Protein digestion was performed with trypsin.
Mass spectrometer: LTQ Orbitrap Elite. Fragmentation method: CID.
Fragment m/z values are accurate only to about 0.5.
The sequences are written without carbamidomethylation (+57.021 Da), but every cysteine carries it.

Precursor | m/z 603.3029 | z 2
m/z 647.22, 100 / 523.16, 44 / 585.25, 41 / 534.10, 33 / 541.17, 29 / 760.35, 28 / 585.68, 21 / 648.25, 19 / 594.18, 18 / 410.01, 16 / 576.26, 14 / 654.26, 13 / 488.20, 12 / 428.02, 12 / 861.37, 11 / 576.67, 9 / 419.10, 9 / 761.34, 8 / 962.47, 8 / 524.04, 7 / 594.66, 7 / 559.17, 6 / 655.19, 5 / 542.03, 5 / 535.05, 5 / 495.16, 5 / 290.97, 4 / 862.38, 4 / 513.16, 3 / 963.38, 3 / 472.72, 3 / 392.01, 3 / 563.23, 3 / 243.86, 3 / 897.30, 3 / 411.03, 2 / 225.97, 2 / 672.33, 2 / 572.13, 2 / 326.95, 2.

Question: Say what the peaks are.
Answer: b(2)-H2O+ = 225.97, b(2)+ = 243.86, y(3)+ = 290.97, b(3)-H2O+ = 326.95, y(5)+ = 419.10, b(4)-H2O+ = 428.02, y(6)+ = 534.10, y(6)+ 13C = 535.05, b(5)-H2O+ = 541.17, b(5)-H2O+ 13C = 542.03, b(5)+ = 559.17, precursor-H2O++ = 594.18, y(7)+ = 647.22, y(7)+ 13C = 648.25, b(6)-H2O+ = 654.26, b(6)+ = 672.33, y(8)+ = 760.35, y(8)+ 13C = 761.34, y(9)+ = 861.37, y(9)+ 13C = 862.38, b(9)-H2O+ = 897.30, y(10)+ = 962.47, y(10)+ 13C = 963.38

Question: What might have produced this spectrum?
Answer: ENTTIIDGAGSK, 99%

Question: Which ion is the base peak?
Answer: m/z 647.22 corresponds to y(7)+, i.e. the last 7 residues (IDGAGSK), charge 1+.

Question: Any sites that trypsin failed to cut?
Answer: The peptide contains none.

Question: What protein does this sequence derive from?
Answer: Chaperonin GroEL (groL, A0A7Y2W4X6, Rhizobium laguerreae), residues 328 to 339.

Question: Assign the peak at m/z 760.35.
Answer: The peak at m/z 760.35 belongs to y(8)+, i.e. the last 8 residues (IIDGAGSK), charge 1+.